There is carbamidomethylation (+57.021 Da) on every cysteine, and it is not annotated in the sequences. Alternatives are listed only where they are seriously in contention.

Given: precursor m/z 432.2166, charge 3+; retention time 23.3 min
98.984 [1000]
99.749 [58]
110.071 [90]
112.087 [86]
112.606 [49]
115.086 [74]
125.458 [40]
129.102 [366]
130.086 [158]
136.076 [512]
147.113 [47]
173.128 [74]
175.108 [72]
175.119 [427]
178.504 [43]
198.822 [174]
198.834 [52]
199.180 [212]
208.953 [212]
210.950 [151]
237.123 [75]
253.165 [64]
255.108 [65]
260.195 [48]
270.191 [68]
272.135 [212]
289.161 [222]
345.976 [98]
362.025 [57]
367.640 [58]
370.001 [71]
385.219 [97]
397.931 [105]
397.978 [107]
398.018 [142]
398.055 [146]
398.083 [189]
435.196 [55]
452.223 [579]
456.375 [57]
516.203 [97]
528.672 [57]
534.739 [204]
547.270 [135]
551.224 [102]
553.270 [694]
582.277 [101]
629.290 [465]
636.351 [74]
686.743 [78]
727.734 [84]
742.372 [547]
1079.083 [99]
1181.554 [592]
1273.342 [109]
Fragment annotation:
- y(1) +R, 175.12
- y(2) +N, 289.16
- y(3) +Y, 452.22
- y(4) +T, 553.27
- y(8)++, 534.74
- y(9) +I, 1181.55
- b(6), 742.37
- y(2)-NH3, 272.14
- y(3)-NH3, 435.20
- y(9)-H2O++, 582.28
- a(2), 199.18
- int IR, 270.19
- int IRD, 385.22
- int RDED, 516.20
- imm. R-NH3, 112.09
- imm. Y, 136.08
Likeliest peptide: IIRDEDTYNR
Match confidence: 99%
Molecular formula: C54H87N17O20 | Precursor neutral mass: 1293.628 Da | Stretches of unproven order: R3-D6

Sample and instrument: Sample organism: Schistosoma mansoni. Conditions of this sample: material: esophageal fragment of adult worm; time: adult, 45 days after mouse infection. Digestion of the proteins employed trypsin. For these measurements the instrument was Q Exactive HF.